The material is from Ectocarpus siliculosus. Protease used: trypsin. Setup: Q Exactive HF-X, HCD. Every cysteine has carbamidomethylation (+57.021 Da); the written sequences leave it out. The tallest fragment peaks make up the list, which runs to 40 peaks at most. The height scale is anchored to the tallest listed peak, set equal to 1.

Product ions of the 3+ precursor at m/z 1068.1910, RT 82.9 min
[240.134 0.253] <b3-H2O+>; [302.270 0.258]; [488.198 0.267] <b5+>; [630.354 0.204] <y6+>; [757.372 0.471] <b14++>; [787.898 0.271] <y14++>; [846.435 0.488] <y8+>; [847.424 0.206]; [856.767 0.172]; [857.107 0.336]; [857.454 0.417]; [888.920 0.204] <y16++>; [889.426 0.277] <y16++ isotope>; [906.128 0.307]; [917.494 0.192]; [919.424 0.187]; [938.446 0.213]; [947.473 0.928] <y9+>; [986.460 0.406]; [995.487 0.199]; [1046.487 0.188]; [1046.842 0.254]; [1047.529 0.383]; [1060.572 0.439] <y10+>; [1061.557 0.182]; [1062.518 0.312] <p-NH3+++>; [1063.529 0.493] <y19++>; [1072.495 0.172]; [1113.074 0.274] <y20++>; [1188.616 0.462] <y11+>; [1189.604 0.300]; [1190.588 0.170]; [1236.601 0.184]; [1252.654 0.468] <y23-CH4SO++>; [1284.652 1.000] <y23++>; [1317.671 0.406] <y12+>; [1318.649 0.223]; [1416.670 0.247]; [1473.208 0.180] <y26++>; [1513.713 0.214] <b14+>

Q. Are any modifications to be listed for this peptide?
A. Yes, record oxidation on M8.

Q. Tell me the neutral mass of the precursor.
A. Taking the proton mass 1.00728 off the m/z and then multiplying by 3 gives 3201.551 Da.

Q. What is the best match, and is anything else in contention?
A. ASVDDFPM[Oxidation]VVHLVSDEKEQLTSEALEAAR (confidence 99%)

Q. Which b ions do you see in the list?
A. b5 and b14.